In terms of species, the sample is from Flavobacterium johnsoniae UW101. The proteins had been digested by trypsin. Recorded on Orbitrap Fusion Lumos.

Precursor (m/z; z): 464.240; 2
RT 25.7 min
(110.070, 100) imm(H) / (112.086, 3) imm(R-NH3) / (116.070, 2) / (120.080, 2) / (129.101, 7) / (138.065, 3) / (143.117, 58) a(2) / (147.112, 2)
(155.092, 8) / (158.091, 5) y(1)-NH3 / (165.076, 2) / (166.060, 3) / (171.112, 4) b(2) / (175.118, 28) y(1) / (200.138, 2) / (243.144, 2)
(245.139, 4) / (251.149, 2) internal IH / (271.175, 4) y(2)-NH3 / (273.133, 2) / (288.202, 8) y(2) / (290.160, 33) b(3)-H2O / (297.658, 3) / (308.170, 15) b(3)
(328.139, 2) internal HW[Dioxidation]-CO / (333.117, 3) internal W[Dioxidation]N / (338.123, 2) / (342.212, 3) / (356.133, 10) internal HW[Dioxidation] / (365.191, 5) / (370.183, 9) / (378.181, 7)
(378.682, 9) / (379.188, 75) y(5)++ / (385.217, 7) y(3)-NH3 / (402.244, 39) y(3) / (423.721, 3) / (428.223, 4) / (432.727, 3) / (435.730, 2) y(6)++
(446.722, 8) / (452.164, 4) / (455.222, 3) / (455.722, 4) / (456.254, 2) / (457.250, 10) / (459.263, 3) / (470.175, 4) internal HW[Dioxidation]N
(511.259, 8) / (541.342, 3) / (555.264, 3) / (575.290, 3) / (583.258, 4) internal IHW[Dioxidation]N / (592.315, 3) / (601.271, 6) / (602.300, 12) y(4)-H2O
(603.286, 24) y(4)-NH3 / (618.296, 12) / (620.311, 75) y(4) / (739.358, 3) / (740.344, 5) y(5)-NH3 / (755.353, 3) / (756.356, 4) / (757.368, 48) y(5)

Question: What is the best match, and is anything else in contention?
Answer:
  GIHW[Dioxidation]NIR, probable

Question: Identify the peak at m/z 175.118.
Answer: m/z 175.118, ion y(1), the last residue (R), charge 1+.

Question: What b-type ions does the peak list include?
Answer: b2 and b3.

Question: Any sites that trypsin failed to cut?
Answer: Zero.